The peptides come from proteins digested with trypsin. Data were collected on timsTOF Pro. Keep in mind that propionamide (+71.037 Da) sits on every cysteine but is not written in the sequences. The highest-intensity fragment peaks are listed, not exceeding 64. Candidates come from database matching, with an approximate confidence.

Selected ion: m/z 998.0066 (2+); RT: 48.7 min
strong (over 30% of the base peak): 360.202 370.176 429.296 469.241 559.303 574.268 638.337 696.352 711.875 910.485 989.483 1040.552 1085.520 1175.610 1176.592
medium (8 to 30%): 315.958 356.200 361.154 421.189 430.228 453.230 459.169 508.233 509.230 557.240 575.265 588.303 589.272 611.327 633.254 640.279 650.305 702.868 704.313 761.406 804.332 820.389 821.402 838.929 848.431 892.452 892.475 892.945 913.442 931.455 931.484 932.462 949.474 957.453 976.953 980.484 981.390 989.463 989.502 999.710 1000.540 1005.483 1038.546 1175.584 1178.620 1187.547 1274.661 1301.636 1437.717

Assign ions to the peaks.
696.352 = y6; 574.268 = b5; 910.485 = y8; 559.303 = y5; 360.202 = y3; 989.483 = parent-NH3++; 1175.610 = y10; 1085.520 = b9; 1038.546 = y9; 1274.661 = y11; 361.154 = internal SCV; 957.453 = b8; 838.929 = y14-H2O++; 421.189 = internal CVF; 588.303 = y10++; 704.313 = b6-NH3; 557.240 = b5-NH3; 820.389 = b7; 892.475 = y8-H2O; 702.868 = y12-NH3++

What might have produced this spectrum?
VNSCVFVHQTLHQANAR
Est. probability: 0.99